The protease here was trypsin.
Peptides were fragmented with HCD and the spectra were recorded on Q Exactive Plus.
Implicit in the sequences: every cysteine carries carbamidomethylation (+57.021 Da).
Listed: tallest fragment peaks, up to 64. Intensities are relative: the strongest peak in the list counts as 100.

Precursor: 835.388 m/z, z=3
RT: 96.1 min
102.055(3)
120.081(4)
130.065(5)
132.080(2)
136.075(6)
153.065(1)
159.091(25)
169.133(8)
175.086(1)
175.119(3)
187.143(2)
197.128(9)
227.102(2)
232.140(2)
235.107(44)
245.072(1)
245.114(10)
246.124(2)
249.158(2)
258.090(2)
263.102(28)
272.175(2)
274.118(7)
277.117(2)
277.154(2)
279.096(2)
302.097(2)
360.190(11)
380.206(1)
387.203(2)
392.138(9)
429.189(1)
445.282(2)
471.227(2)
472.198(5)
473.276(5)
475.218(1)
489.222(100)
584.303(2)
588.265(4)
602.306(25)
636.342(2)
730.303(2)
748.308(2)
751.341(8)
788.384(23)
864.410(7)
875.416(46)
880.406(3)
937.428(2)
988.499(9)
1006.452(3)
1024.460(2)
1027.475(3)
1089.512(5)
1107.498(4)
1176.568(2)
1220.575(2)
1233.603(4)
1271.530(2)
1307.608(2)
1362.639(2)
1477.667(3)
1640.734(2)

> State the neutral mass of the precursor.
Mass (neutral) 2503.142 Da, computed as (m/z − 1.00728) × 3.

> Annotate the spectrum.
175.119 y1; 232.140 y2; 489.222 y4; 245.114 y4(2+); 602.306 y5; 788.384 y6; 875.416 y7; 988.499 y8; 1176.568 y10; 1233.603 y11; 1362.639 y12; 1477.667 y13; 1640.734 y14; 263.102 b2; 588.265 b5; 864.410 b7; 1027.475 b8; 472.198 y4-17; 235.107 a2; 169.133 int(PV-28); 197.128 int(PV); 227.102 int(EP); 246.124 int(SW-28); 249.158 int(YL-28); 258.090 int(PC); 274.118 int(SW); 277.117 int(FE); 277.154 int(YL); 279.096 int(YD); 302.097 int(DEG); 360.190 int(PVY); 387.203 int(ISW); 473.276 int(PVYL); 102.055 Imm-E; 120.081 Imm-F; 136.075 Imm-Y; 159.091 Imm-W

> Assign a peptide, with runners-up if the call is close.
DFEPVYLYDEGSTISWIPCGR
Est. probability: 99%

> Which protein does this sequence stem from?
Phosphoribulokinase (AXG93_4225s1160, A0A176WTE0), residues 313 to 333.

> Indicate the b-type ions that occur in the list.
b2, b5, b7 and b8.